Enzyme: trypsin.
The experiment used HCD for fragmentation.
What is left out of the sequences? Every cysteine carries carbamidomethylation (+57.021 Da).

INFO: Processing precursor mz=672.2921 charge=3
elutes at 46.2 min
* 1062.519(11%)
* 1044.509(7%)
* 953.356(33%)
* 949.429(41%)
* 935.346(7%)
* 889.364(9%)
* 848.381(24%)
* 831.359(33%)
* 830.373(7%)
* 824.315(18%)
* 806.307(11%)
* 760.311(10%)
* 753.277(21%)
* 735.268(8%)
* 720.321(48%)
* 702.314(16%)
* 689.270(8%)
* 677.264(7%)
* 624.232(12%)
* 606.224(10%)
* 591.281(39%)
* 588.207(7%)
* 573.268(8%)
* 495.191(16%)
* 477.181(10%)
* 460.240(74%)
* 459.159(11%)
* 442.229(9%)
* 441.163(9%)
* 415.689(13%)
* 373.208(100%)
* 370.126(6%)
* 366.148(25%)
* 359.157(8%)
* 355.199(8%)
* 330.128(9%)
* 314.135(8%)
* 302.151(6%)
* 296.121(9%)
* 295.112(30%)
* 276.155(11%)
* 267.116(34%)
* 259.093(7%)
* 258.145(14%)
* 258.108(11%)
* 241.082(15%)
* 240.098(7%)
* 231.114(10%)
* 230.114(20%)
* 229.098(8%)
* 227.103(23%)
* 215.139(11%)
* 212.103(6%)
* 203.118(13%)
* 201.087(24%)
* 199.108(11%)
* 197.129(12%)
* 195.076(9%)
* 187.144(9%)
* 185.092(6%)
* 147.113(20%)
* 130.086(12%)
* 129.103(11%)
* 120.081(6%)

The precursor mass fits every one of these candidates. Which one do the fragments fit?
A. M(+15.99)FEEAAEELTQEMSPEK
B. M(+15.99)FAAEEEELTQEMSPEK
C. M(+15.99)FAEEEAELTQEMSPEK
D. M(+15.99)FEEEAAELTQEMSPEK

Choice C (M(+15.99)FAEEEAELTQEMSPEK). Count the b and y ions that match: 13 for A, 13 for B, 16 for C and 13 for D.

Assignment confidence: 0.99
Fragment matches: [(373.208, "y3"), (460.240, "y4"), (720.321, "y6"), (949.429, "y8"), (591.281, "y5"), (267.116, "a2"), (953.356, "b8"), (831.359, "y7-NH3"), (295.112, "b2"), (366.148, "b3"), (201.087, "AE internal"), (848.381, "y7"), (227.103, "PE internal"), (753.277, "b6"), (230.114, "TQ internal"), (147.113, "y1"), (824.315, "b7"), (495.191, "b4"), (702.314, "y6-H2O"), (241.082, "EE-H2O internal"), (258.145, "y2-H2O"), (415.689, "y7-H2O²⁺"), (624.232, "b5"), (197.129, "LT-H2O internal"), (130.086, "y1-NH3"), (276.155, "y2"), (215.139, "LT internal"), (258.108, "QE internal"), (129.103, "y1-H2O"), (1062.519, "y9"), (806.307, "b7-H2O"), (199.108, "PE-CO internal"), (606.224, "b5-H2O"), (231.114, "b2-CH4SO"), (477.181, "b4-H2O"), (760.311, "b7-CH4SO"), (889.364, "b8-CH4SO"), (442.229, "y4-H2O"), (330.128, "AEE internal"), (187.144, "LT-CO internal"), (355.199, "y3-H2O"), (359.157, "TQE internal"), (314.135, "SPE internal"), (573.268, "y5-H2O"), (735.268, "b6-H2O"), (259.093, "EE internal"), (1044.509, "y9-H2O"), (830.373, "y7-H2O"), (240.098, "QE-H2O internal"), (935.346, "b8-H2O"), (302.151, "b3-CH4SO"), (185.092, "SP internal"), (212.103, "TQ-H2O internal"), (120.081, "imm F")]